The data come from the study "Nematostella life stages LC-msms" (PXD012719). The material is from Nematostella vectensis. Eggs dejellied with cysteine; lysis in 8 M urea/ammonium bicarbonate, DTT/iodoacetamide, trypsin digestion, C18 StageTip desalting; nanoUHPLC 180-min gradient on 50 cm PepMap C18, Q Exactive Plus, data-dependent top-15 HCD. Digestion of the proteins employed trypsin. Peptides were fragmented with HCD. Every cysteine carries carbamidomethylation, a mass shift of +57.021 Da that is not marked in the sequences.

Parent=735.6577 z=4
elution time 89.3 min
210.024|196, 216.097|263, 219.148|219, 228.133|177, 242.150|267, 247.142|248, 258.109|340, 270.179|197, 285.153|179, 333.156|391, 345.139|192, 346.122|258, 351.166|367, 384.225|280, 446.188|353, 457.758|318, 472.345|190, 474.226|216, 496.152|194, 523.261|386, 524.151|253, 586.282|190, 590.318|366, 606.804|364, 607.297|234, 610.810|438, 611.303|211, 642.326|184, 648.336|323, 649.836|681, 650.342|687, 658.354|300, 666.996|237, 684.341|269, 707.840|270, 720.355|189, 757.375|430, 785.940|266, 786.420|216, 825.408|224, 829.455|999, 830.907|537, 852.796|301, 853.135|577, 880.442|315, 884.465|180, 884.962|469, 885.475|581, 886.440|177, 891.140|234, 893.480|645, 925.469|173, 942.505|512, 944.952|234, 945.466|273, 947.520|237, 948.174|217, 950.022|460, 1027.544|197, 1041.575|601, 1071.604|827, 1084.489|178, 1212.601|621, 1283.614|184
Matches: {"VGLNPAKDFVLQSEEIKPSDKGDVLIK": "90%"}
PTMs: none | Molecular formula: C132H219N33O42 | Calculated monoisotopic mass: 2938.6015 Da | Explained intensity: 37% | Bonds covered: 10 of 26 | Protein match: Glutamine amidotransferase domain-containing protein (NEMVEDRAFT_v1g98072, A7RYV2) | Protein positions: 88-114 | Protein's organism: Nematostella vectensis | Order not fixed by the main ion series: G2-L3, P5-F9, E14-K17, P18-D23, V24-K27
Explained peaks: b3 = 270.179, GLN internal = 285.153, QSE internal = 345.139, SEE internal = 346.122, b4 = 384.225, y4 = 472.345, PAKDFV internal = 658.354, y14++ = 785.940, y15++ = 829.455, y23+++ = 852.796, y23+++ iso1 = 853.135, y16-H2O++ = 884.465, y16-NH3++ = 884.962, y16++ = 893.480, b9-NH3 = 925.469, b9 = 942.505, y26+++ = 947.520, y17++ = 950.022, b10 = 1041.575, y10 = 1071.604